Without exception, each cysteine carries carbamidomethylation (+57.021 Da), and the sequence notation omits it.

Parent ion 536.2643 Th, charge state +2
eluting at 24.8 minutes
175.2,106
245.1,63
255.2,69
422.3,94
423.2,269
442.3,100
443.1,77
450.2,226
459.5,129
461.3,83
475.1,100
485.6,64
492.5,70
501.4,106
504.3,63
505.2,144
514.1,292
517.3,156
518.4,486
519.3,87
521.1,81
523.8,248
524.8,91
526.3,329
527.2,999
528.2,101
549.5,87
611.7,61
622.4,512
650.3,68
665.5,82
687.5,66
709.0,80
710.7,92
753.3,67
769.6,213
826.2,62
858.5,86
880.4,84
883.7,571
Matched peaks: y1 (175.2), a4 (422.3), y7^2 or y4-NH3 (442.3), b4 (450.2), y4 (459.5), precursor-H2O^2 (527.2), y5 (622.4), y6 (769.6), b8-NH3 (880.4), y7 (883.7)
Rank 1: TSNFYNVAR
Posterior probability: 99%
Alternatives: none in contention
Modified residues: none
Formula: C47H70N14O15
Mass error: -0.4 ppm
Explained intensity: 45%
Backbone bonds with an ion: 5 of 8
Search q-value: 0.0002
Stretches of unproven order: T1-S2, N6-A8

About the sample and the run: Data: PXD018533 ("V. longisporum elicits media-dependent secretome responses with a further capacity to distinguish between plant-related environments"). The sample is from Verticillium longisporum. Conditions of this sample: strain: Vl43; material: culture supernatant (exoproteome); medium: simulated xylem medium; time: 4 days in test medium after 4 days pre-culture. Proteins were subjected to digestion with trypsin. The mass spectrometer used was LTQ Orbitrap Velos, with CID as the fragmentation method. The fragment scans are low resolution (about ±0.5 m/z).